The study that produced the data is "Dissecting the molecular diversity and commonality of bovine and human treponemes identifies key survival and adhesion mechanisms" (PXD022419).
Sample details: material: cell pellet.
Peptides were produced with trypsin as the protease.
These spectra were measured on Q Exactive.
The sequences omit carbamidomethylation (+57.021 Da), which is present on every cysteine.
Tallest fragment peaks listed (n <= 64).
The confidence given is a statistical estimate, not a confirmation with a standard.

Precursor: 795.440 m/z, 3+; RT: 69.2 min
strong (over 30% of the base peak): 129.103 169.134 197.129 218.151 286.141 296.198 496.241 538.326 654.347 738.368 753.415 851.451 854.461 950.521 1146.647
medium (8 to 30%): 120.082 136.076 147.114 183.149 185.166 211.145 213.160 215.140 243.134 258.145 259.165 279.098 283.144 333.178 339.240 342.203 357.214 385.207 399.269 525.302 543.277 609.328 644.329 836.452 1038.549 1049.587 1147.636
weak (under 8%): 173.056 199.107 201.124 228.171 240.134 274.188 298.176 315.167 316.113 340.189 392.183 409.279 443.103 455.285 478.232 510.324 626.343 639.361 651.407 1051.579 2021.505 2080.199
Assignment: GDLVPLKADEVTPVVIEIYDAK, 0.99
Modifications: none; Chemical formula: C109H178N24O35; Monoisotopic mass: 2383.2886 Da; Matched intensity: 80%; Bonds covered: 14 of 21; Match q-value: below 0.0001
Peak identities: 129.103 y1-H2O, 136.076 Imm-Y, 147.114 y1, 169.134 int(VP-CO), 173.056 b2, 183.149 int(PL-CO), 185.166 int(LV-CO), 197.129 int(VP), 199.107 int(TP), 201.124 y2-NH3, 211.145 int(PL), 213.160 int(LV), 215.140 int(IE-CO), 218.151 y2, 243.134 int(IE), 258.145 a3, 279.098 int(YD), 286.141 b3, 296.198 int(PVV), 298.176 int(VTP), 315.167 y3-H2O, 316.113 int(ADE), 333.178 y3, 339.240 int(PLK), 342.203 int(VIE), 357.214 a4, 385.207 b4, 392.183 int(IYD), 455.285 int(VIEI), 478.232 y4-H2O, 496.241 y4, 525.302 y9++, 538.326 int(PVVIE), 609.328 y5, 651.407 int(PVVIEI), 654.347 int(PLKADE), 738.368 y6, 851.451 y7, 950.521 y8, 1038.549 b10, 1049.587 y9, 1146.647 y10